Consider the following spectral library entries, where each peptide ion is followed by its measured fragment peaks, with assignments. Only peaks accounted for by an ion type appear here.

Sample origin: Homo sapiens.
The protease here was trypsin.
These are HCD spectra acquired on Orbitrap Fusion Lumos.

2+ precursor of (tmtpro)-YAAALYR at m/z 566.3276
136.076 92 Imm-Y
158.092 26 y1-NH3
175.119 100 y1
305.214 18 intact tag
321.156 38 y2-NH3
468.278 20 b1
539.315 19 b2
610.352 43 b3
664.378 22 y6
681.389 98 b4
794.473 51 b5
Assignment confidence: very strong, 99%

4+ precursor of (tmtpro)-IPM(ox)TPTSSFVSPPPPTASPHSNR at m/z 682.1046
120.081 15 Imm-F
171.112 10 internal TP-CO
199.107 6 internal TP
282.144 7 internal SPP
346.142 8 internal PM(ox)T
390.303 11 a1
418.298 100 b1
419.882 5 y12³⁺
483.740 13 y9²⁺
532.267 72 y10²⁺
580.793 53 y11²⁺
610.304 11 y5
629.319 58 y12²⁺
662.386 16 b3
697.336 6 y6
699.435 7 b4-CH4SO
763.433 45 b4
768.373 7 y7
869.421 8 y8
966.473 41 y9
1063.526 57 y10
1117.585 5 b8-H2O
1160.578 39 y11
1257.633 13 y12
Assignment confidence: very strong, 99%